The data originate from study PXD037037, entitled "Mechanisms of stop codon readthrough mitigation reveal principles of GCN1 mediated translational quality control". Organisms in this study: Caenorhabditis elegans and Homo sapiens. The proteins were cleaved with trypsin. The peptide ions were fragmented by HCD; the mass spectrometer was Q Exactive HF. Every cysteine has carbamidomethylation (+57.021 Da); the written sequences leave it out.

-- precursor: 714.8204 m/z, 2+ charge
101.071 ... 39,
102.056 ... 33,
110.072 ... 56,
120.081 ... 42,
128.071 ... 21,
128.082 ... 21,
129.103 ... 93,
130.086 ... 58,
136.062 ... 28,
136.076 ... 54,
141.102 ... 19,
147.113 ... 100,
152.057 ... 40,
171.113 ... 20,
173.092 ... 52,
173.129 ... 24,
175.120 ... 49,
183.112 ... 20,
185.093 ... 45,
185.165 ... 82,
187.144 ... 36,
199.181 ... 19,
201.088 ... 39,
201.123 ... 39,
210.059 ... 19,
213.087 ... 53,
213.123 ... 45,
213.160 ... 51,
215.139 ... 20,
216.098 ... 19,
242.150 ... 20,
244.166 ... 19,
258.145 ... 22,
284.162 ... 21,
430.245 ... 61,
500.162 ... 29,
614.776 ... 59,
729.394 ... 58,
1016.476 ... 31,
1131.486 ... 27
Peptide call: AEPDN(deam)GDPTTPWK
Estimated confidence: 95%
Chemical formula: C62H89N15O24
Bond coverage: 6 of 12
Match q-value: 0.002
Taxon: Caenorhabditis elegans
Neutral mass: 1427.626 Da
Residues whose order the peaks leave open: A1-E2, N5-D7, P8-T10, P11-W12
Ion assignments:
147.113 y_1+
129.103 y_1-H2O+
430.245 y_3+
614.776 y_11++
130.086 y_1-NH3+
729.394 y_6+
173.092 a_2+
201.088 b_2+
102.056 imm(E)
1016.476 y_9+
500.162 PDN(deam)GD internal
1131.486 y_10+